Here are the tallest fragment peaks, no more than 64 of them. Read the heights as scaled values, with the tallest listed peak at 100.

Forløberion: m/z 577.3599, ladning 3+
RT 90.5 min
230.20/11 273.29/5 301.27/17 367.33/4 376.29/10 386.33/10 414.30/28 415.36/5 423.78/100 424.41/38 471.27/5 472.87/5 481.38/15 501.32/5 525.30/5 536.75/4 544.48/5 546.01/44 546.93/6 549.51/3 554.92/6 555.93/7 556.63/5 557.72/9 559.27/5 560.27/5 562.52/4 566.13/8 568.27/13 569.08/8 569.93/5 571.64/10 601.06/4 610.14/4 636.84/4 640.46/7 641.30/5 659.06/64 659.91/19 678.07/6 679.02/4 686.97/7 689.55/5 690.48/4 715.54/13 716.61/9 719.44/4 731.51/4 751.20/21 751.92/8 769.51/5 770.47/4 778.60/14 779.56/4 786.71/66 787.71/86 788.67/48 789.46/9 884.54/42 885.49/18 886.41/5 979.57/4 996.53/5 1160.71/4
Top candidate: [TMT6plex]-AIPEEDLK[TMT6plex]K[TMT6plex] - confident
Modified residues: a TMT 6/10/11-plex tag on the N-terminus, a TMT 6/10/11-plex tag on K8 and a TMT 6/10/11-plex tag on K9 | Chemical formula: C70[13C]12H139N14[15N]3O22 | Calculated monoisotopic mass: 1729.0594 Da | Precursor mass error: -0.9 ppm | Bond coverage: 7 of 8 | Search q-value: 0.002 | Protein match: Phosphatase and actin regulator 4 (PHACTR4, Q8IZ21) | Protein's organism: Homo sapiens | Neutral mass: 1729.058 Da
Ions assigned: 376.29 [y1], 367.33 [y2 2+], 423.78 [y3 2+], 481.38 [y4 2+], 546.01 [y5 2+], 659.06 [y7 2+], 301.27 [b1], 414.30 [b2], 640.46 [b4], 769.51 [b5], 884.54 [b6], 678.07 [b8 2+], 979.57 [b7-H2O], 273.29 [a1], 386.33 [a2], 715.54 [y8 2+ or y2-H2O], 571.64 [parent-H2O 3+], 415.36 [b2 M+1], 885.49 [b6 M+1]

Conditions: Organism(s): Homo sapiens. The protease used was trypsin. Mass spectrometer Orbitrap Fusion, fragmentation CID. Fragment tolerance: 0.5 m/z.